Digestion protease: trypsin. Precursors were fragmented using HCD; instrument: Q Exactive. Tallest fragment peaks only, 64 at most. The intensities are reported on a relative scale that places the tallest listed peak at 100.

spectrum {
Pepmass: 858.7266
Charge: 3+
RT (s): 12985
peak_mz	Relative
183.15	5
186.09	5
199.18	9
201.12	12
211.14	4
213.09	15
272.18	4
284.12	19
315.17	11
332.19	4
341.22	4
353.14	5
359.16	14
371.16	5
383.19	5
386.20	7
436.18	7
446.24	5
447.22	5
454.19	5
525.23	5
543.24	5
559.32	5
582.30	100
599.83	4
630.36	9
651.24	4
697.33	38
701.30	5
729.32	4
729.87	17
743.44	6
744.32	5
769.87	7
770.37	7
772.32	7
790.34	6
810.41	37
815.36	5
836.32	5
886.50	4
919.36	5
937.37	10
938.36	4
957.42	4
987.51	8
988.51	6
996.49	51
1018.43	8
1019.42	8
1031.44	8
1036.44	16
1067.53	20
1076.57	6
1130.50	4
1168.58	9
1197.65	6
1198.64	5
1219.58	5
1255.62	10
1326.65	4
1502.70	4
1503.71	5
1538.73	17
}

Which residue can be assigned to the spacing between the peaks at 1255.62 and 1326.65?
Subtraction gives 71.03, which matches the residue mass of alanine (A) (71.04).

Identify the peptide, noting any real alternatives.
SINASDMAM(+15.99)VPDASTAWIDPFYR
Assignment confidence: 98%

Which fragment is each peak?
186.09 internal NA; 201.12 b2; 213.09 internal PD; 284.12 internal PDA; 315.17 b3; 371.16 internal PDAS; 383.19 internal VPDA; 386.20 b4; 543.24 internal PDASTA; 582.30 y4; 697.33 y5; 701.30 b7-H2O; 769.87 y13 2+; 770.37 y13 2+ isotope; 772.32 b8-H2O; 790.34 b8; 810.41 y6; 919.36 b9-H2O; 937.37 b9; 996.49 y7; 1018.43 b10-H2O; 1019.42 b10-NH3; 1036.44 b10; 1067.53 y8; 1130.50 y20 2+; 1168.58 y9; 1255.62 y10; 1326.65 y11; 1538.73 y13

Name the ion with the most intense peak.
You are looking at y4 at m/z 582.30, which corresponds to the last 4 residues (PFYR), charge 1+.